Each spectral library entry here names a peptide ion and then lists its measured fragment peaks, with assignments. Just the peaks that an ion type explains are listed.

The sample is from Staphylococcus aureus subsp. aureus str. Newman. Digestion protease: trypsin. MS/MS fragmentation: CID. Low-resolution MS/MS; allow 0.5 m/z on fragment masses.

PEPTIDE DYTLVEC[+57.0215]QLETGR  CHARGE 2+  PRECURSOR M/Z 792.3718
333.2/17 "y3"
362.1/16 "b3-18"
462.2/36 "y4"
475.2/21 "b4-18"
493.3/17 "b4"
574.3/20 "b5-18"
592.3/33 "b5"
653.5/35 "y11^2+"
703.5/23 "y6"
721.6/42 "b6"
722.4/14 "b6 isotope"
783.6/77 "prec-18^2+"
863.5/51 "y7"
864.5/23 "y7 isotope"
992.5/100 "y8"
993.5/53 "y8 isotope"
1091.6/51 "y9"
1092.6/20 "y9 isotope"
1122.5/26 "b9"
1123.6/22 "b9 isotope"
1204.8/15 "y10"
1251.6/20 "b10"
Est. probability: 0.99

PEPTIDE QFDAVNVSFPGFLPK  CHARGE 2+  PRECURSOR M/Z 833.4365
373.2/5 "b3-18"
374.1/8 "b3-17"
445.2/15 "b4-17"
543.2/6 "b5-18"
544.2/11 "b5-17"
658.5/61 "y6"
675.4/5 "b6"
757.5/43 "b7-17"
774.6/12 "b7"
805.6/33 "y7"
824.6/97 "prec-18^2+"
843.6/5 "b8-18"
892.6/100 "y8"
893.7/5 "y8 isotope"
990.6/9 "b9-18"
991.6/23 "y9"
1008.5/17 "b9"
1105.7/78 "y10"
1204.8/18 "y11"
1275.8/7 "y12"
1291.8/5 "b12-18"
1390.8/11 "y13"
1404.8/10 "b13-18"
1422.8/18 "b13"
Est. probability: 0.99